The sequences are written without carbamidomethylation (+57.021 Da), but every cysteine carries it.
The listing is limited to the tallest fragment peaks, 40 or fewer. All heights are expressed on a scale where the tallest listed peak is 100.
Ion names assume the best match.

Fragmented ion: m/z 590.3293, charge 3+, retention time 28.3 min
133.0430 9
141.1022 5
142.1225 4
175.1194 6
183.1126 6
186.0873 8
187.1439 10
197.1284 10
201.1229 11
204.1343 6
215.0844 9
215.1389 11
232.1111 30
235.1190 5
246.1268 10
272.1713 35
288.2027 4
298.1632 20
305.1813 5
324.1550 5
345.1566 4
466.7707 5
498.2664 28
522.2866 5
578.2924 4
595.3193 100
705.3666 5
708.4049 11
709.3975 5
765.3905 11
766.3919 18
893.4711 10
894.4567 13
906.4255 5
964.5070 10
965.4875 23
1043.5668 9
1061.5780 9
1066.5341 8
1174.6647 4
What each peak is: {"175.12": "y1+ +R", "272.17": "y2+ +P", "498.27": "y4+ +PE", "595.32": "y5+ +P", "298.16": "y5++", "708.40": "y6+ +L", "893.47": "y8+ +GQ", "964.51": "y9+ +A", "1061.58": "b10+", "1174.66": "b11+ +L", "578.29": "y5-NH3+", "1043.57": "b10-H2O+", "522.29": "b10-H2O++", "201.12": "a2+", "186.09": "int(GQ)", "187.14": "int(TL-CO)", "197.13": "int(TL-H2O)", "215.14": "int(TL)", "235.12": "int(PH)", "324.16": "int(PPE)"}
Best hit: EVKPHTLAGQLPPEPR (prob. 90%)
Elemental formula: C79H129N23O23
Calculated monoisotopic mass: 1767.9632 Da
Mass error: +1.6 ppm
Explained intensity: 63%
Backbone bonds with an ion: 7 of 15
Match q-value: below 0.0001
Observed mass: 1767.966 Da
Order not fixed by the main ion series: E1-L7, G9-Q10, P13-E14

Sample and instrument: Taxon: Mus musculus. The protease used was trypsin. These are HCD spectra acquired on Q Exactive.